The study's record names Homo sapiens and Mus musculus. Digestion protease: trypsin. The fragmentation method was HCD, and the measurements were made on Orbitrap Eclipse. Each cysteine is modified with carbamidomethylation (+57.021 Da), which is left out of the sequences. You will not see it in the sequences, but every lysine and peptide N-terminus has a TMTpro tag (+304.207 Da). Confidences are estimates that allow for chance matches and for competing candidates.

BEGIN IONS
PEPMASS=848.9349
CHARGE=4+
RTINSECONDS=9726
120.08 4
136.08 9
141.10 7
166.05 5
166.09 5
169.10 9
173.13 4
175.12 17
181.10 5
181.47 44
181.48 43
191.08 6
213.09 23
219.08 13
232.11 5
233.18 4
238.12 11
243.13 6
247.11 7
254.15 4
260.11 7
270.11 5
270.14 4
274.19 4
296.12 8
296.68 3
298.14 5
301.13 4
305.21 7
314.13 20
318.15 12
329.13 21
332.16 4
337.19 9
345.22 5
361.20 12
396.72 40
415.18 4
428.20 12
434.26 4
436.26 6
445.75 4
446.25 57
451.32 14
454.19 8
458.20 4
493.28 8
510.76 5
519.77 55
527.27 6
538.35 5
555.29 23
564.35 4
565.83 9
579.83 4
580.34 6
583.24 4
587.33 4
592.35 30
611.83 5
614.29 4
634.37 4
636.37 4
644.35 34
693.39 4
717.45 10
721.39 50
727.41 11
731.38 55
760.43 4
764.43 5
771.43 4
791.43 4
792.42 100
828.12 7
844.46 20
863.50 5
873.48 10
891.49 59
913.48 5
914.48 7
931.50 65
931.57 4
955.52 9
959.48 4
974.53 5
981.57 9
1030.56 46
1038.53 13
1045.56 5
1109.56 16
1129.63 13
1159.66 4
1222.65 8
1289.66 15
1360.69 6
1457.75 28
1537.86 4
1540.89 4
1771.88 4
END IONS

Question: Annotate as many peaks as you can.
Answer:
ion	m/z
internal PA-28	141.10
internal PA	169.10
y1	175.12
internal M(ox)A-28	191.08
internal PD	213.09
internal M(ox)A	219.08
internal CV-28	232.11
internal LE	243.13
internal VM(ox)	247.11
internal CV	260.11
internal TPA	270.14
y2	274.19
internal TPD-18	296.12
cleaved tag	305.21
internal TPD	314.13
internal AVM(ox)	318.15
internal PAC	329.13
internal M(ox)AL	332.16
y3	345.22
internal TPDT	415.18
internal PACV	428.20
b1	436.26
b2	493.28
internal PACVV	527.27
a3	564.35
y5	587.33
b3	592.35
internal PACVVS	614.29
y6	644.35
a4	693.39
b4	721.39
y7	731.38
a5	764.43
b5	792.42
y8	844.46
a6	863.50
b6-18	873.48
b6	891.49
y9-18	913.48
y9-17	914.48
y9	931.50
b7-64	974.53
y10	1030.56
b7	1038.53
b8-64	1045.56
b8	1109.56
y11	1129.63
b9	1222.65
y12	1289.66
y13	1360.69
y14	1457.75

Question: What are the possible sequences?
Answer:
* MGVEAVM(ox)ALLEGTPDTPACVVSLSGNQAVR (confidence 0.99)

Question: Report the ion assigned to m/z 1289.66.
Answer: m/z 1289.66 is identified as y12, representing the last 12 residues (CVVSLSGNQAVR), charge 1+.